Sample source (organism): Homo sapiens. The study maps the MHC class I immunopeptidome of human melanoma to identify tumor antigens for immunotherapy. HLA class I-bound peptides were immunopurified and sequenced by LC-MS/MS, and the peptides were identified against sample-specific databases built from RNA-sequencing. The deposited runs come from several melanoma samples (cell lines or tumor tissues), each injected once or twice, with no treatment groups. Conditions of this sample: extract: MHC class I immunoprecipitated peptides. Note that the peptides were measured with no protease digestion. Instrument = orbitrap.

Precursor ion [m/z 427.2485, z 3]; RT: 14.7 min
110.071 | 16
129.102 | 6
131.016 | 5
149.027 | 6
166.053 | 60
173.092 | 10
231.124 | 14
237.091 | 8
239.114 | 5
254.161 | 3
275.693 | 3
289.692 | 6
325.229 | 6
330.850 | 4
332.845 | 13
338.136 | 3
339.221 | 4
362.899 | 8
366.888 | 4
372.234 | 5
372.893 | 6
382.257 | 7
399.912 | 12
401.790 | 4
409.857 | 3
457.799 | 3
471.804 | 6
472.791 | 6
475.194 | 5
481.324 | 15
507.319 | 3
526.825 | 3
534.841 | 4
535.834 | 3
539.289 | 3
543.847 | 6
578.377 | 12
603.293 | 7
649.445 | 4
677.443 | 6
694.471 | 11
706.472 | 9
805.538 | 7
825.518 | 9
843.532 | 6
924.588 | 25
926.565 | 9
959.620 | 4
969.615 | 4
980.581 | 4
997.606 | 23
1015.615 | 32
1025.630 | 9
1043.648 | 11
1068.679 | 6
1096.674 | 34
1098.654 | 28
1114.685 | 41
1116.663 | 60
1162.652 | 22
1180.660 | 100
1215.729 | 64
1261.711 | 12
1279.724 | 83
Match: VPRKPVKHTAM(ox), 0.99
Mods: oxidation on M11
Molecular formula: C56H98N18O14S
Cleavages seen: 8 of 10
Protein: Filamin-A (FLNA, P21333)
Position in protein: 736-746
Observed mass: 1278.724 Da
Order taken from the database: P2-K4
Fragment matches:
1180.660,y10
1279.724,prec
1116.663,y10-CH4SO
166.053,y1
1114.685,b10
1096.674,b10-H2O
924.588,b8-H2O
1162.652,y10-H2O
110.071,imm H
481.324,b4
578.377,b5
1043.648,b9
173.092,y2-CH4SO
706.472,int PRKPVK
1025.630,b9-H2O
237.091,y2
805.538,b7
603.293,y5
382.257,int PRK
471.804,b8(2+)
289.692,b5(2+)
677.443,b6
475.194,y4
239.114,int HT
338.136,y3
539.289,y5-CH4SO
254.161,int PR